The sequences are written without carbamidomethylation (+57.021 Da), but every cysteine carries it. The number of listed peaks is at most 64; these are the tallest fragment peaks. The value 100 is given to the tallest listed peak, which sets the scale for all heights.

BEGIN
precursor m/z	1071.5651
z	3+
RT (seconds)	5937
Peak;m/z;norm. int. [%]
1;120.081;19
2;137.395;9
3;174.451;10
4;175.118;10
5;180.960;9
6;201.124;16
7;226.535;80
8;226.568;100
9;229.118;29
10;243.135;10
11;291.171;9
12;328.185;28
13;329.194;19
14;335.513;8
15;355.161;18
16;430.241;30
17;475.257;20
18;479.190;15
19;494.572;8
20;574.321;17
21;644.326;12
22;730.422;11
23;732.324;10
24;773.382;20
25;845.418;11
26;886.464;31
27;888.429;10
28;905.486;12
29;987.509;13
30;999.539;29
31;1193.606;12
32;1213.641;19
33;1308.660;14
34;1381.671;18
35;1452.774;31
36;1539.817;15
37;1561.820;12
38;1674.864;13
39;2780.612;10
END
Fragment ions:
| m/z | ion |
|---|---|
| 175.118 | y1 +R |
| 329.194 | y3 +PG |
| 430.241 | y4 +T |
| 644.326 | y6 +VD |
| 773.382 | y7 +E |
| 886.464 | y8 +L |
| 999.539 | y9 +I |
| 1213.641 | y11 +DV |
| 1452.774 | y14 +PAA |
| 1539.817 | y15 +S |
| 229.118 | b2 +DI |
| 328.185 | b3 +V |
| 475.257 | b4 +F |
| 574.321 | b5 +V |
| 730.422 | b7 +VG |
| 201.124 | a2 |
| 243.135 | int. LE |
| 355.161 | int. PAAD |
| 479.190 | int. PHED |
| 120.081 | F immonium |
Peptide matches: {"DIVFVVGVPHEDPGVISPAADVILEVDTPGR": 0.99}
Formula: C145H230N36O46
Calculated mass: 3211.6765 Da
Error: -0.9 ppm
Cleavages seen: 15 of 30
Source protein: DUF3798 domain-containing protein (CBS1_05965, A0ABX5QSL4)
Species: Fervidobacterium changbaicum
Neutral mass: 3211.673 Da
Order taken from the database: D1-I2, V6-G7, V8-I16, P18-A20, D21-V22, V26-D27, P29-G30

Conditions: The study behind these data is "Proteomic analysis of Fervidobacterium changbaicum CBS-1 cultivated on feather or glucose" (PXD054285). organism=Fervidobacterium changbaicum. The proteins underwent trypsin digestion. For these measurements the instrument was Orbitrap Exploris 480.